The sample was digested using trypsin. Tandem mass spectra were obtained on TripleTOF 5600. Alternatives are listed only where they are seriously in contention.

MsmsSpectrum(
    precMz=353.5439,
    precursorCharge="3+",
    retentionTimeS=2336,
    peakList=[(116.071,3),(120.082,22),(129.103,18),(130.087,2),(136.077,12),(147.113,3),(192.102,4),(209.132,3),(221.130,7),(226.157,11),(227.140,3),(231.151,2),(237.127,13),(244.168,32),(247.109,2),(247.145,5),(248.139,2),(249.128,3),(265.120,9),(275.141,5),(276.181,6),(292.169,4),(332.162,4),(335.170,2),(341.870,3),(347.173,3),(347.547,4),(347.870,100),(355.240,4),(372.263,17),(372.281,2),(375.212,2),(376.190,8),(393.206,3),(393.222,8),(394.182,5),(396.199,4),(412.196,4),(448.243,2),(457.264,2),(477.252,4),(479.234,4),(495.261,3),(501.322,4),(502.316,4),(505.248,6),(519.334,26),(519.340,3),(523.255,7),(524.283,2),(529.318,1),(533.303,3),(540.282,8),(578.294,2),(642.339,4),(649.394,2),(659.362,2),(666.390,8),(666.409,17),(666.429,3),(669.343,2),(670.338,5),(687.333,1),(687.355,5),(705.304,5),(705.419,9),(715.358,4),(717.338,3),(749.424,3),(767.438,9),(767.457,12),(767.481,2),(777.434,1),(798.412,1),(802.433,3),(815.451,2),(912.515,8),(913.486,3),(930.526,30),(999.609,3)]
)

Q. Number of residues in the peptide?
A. Residue count: 8.

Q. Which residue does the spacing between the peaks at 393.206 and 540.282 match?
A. gap=147.076; residue=phenylalanine (F); residue mass=147.068

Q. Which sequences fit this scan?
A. KYTFFKPK - 99%

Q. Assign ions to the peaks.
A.
120.082,imm F
129.103,y_1-H2O
130.087,y_1-NH3
136.077,imm Y
147.113,y_1
221.130,internal TF-CO
226.157,y_2-H2O
227.140,y_2-NH3
237.127,internal YT-CO
244.168,y_2
247.109,internal YT-H2O
249.128,internal TF
265.120,internal YT
275.141,b_2-NH3
292.169,b_2
335.170,b_5-H2O++
347.870,prec-NH3+++
355.240,y_3-NH3
372.263,y_3
375.212,b_3-H2O
376.190,b_3-NH3
393.206,b_3
448.243,b_7-NH3++
501.322,y_4-H2O
502.316,y_4-NH3
519.334,y_4
523.255,b_4-NH3
540.282,b_4
659.362,a_5
666.390,y_5
669.343,b_5-H2O
670.338,b_5-NH3
687.355,b_5
749.424,y_6-H2O
767.438,y_6
798.412,b_6-NH3
815.451,b_6
912.515,b_7
913.486,y_7-NH3
930.526,y_7

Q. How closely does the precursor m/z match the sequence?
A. The theoretical m/z is 353.5393, which gives an error of +13.0 ppm.

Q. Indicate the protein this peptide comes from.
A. Magnesium-protoporphyrin IX monomethyl ester [oxidative] cyclase 2, chloroplastic (CTH1, Q9AR22), residues 201 to 208 (not unique: other genes encoding it, 1).

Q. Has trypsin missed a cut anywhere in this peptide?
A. Yes, 1: after K1.